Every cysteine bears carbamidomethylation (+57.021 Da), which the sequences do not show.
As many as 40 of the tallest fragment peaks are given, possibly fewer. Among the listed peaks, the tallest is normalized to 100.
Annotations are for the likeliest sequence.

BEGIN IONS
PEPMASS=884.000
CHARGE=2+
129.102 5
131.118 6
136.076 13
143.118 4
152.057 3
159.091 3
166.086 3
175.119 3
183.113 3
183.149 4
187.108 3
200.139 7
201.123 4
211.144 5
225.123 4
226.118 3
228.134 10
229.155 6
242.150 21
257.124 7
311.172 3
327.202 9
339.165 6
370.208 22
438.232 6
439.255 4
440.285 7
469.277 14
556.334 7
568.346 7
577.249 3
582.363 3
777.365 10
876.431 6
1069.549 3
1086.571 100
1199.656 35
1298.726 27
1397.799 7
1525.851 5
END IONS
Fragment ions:
* 175.12 = y1
* 577.25 = y4
* 777.37 = y6
* 876.43 = y7
* 1086.57 = y9
* 1199.66 = y10
* 1298.73 = y11
* 1397.80 = y12
* 1525.85 = y13
* 242.15 = b2
* 370.21 = b3
* 469.28 = b4
* 568.35 = b5
* 1069.55 = y9-NH3
* 225.12 = b2-NH3
* 183.11 = int VT-H2O
* 183.15 = int LP-CO
* 200.14 = int QV-CO
* 201.12 = int VT
* 211.14 = int LP
* 228.13 = int QV
* 257.12 = int QQ
* 327.20 = int QVV
* 440.29 = int QVVL
Call: LQQVVLPLVTVNQCR
Confidence: confident
Runners-up: none
Elemental formula: C77H135N23O22S
Calculated monoisotopic mass: 1765.9873 Da
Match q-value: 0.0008
Protein: Chymopasin (Ctrl, Q9ER05)
Location: 174-188
Organism: Mus musculus
Measured neutral mass: 1765.985 Da
Stretches of unproven order: L1-Q2, P7-L8, T10-V11, N12-C14

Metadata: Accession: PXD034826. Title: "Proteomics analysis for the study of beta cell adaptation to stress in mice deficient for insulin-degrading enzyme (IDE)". The material is from Mus musculus. Sample conditions: strain: NOD; material: pancreatic islets. Cleavage enzyme: trypsin. Spectra from timsTOF. Fragments with a clear isotope pattern were recalculated as singly charged ions.